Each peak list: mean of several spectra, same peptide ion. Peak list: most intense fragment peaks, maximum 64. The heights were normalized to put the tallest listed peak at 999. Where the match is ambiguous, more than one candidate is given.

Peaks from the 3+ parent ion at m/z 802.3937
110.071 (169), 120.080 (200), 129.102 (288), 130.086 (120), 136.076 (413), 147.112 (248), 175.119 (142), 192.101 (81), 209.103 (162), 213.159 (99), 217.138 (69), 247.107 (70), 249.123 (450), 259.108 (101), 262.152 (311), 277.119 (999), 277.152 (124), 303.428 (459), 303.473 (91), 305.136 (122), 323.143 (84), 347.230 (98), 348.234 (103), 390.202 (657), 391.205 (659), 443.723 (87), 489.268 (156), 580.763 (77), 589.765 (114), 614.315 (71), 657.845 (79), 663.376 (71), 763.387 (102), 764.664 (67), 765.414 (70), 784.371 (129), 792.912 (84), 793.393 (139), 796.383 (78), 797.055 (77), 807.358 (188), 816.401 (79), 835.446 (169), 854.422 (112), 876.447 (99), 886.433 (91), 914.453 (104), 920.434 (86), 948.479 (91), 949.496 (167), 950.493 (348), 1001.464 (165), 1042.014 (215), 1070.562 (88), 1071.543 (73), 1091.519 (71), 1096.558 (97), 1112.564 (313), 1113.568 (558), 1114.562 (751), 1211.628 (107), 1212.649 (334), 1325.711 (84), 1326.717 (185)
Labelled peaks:
110.07	imm(H)
129.10	y1-H2O
130.09	y1-NH3
136.08	imm(Y)
147.11	y1
209.10	b2
259.11	internal-GNS
305.14	b3-H2O
323.14	b3
391.21	internal-RAY
443.72	y7(2+)
580.76	b12-H2O(2+)
589.77	b12(2+)
614.32	y10(2+)
657.85	y11(2+)
796.38	prec-H2O(3+)
807.36	b8
835.45	y15(2+)
876.45	y16-NH3(2+)
886.43	y7
920.43	b9
1001.46	y8
1042.01	y19(2+)
1091.52	b11
1096.56	y9-H2O
1114.56	y9
Best match: HANPC[+57.0215]GVAIGNSILDAYDRAYK, confident
Modifications: carbamidomethylation on C5 | Molecular formula: C104H161N31O33S | Calculated mass: 2404.1594 Da | Bond coverage: 11 of 21 | Organism: Escherichia coli | Stretches of unproven order: H1-A2, P4-V7, G10-N11, A16-Y21

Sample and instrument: Sample from Escherichia coli. Fragmentation type: HCD.